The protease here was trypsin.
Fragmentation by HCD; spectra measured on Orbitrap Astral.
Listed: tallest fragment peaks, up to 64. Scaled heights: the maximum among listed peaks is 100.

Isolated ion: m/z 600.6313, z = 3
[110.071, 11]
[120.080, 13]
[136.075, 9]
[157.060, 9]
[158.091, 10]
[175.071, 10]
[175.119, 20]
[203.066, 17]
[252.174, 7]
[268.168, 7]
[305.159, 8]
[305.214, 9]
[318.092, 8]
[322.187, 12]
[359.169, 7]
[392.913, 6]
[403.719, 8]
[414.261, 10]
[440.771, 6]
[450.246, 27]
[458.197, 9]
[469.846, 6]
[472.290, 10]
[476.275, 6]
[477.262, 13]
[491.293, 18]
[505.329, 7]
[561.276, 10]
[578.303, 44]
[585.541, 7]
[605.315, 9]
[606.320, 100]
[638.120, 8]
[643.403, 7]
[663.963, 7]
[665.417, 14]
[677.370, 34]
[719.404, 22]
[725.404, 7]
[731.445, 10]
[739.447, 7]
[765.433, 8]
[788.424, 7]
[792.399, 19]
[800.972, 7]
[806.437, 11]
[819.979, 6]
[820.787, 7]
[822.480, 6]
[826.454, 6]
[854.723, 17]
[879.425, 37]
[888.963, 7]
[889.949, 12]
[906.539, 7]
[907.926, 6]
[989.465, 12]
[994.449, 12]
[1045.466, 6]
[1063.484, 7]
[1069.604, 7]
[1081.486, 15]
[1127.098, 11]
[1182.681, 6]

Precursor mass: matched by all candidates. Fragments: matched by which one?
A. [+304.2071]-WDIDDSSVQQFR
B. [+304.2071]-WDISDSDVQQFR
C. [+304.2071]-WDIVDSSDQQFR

Candidate B, [+304.2071]-WDISDSDVQQFR. In terms of matched b and y ions, the counts are 9 for A, 13 for B and 8 for C.

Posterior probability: 99%
Fragment matches: 606.32 -> b2, 578.30 -> y4, 879.43 -> y7, 677.37 -> y5, 450.25 -> y3, 719.40 -> b3, 175.12 -> y1, 792.40 -> y6, 491.29 -> b1, 203.07 -> int SD, 1081.49 -> y9, 120.08 -> immonium F, 994.45 -> y8, 322.19 -> y2, 806.44 -> b4, 158.09 -> y1-NH3, 561.28 -> y4-NH3, 175.07 -> int SD-CO, 305.21 -> whole tag, 305.16 -> y2-NH3, 318.09 -> int DSD, 788.42 -> b4-H2O, 1063.48 -> y9-H2O